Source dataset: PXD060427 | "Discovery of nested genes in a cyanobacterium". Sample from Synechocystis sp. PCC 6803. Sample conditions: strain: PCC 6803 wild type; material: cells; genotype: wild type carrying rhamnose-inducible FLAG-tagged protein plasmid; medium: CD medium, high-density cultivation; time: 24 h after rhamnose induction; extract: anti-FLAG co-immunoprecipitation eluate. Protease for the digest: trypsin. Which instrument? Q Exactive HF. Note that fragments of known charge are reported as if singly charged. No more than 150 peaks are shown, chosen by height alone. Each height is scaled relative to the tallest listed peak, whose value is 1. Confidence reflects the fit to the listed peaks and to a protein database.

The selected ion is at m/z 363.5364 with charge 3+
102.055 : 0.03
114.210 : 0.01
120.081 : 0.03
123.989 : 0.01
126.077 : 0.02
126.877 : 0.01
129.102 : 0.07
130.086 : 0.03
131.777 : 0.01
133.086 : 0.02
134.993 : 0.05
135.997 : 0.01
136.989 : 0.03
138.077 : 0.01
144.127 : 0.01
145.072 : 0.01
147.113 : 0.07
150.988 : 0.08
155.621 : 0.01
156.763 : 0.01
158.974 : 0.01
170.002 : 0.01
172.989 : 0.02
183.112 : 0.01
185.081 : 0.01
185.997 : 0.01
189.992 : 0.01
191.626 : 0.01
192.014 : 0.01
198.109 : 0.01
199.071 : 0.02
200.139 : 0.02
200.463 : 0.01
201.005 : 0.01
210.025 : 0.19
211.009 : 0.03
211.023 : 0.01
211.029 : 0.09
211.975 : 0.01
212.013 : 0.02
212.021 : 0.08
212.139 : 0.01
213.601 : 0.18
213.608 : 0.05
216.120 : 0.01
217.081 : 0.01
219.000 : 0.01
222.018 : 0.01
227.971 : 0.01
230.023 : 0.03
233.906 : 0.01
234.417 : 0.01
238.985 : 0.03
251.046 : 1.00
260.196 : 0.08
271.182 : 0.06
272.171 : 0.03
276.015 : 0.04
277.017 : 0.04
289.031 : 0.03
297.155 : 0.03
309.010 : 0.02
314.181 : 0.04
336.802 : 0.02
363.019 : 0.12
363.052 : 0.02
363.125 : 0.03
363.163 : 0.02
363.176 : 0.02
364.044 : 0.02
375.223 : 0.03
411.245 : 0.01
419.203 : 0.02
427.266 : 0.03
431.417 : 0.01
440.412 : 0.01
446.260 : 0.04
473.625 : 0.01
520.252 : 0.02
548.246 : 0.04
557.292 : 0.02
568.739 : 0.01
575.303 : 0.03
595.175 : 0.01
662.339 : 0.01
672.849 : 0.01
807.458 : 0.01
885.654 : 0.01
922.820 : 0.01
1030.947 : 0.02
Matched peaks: 147.113 y1, 260.196 y2, 375.223 y3, 446.260 y4, 575.303 y5, 662.339 y6, 314.181 b3, 427.266 b4, 129.102 y1-H2O, 130.086 y1-NH3, 557.292 y5-H2O, 297.155 b3-NH3, 102.055 immonium E
ID: KGQISEADIK
Match probability: 0.90
PTMs: none
Molecular formula: C46H81N13O17
Precursor error: +0.0 ppm
Explained intensity: 14%
Protein match: Flotillin family inner membrane protein sll1021 (sll1021, P72929)
Location: 177-186
Observed mass: 1087.587 Da
Residues the ladder does not order: K1-Q3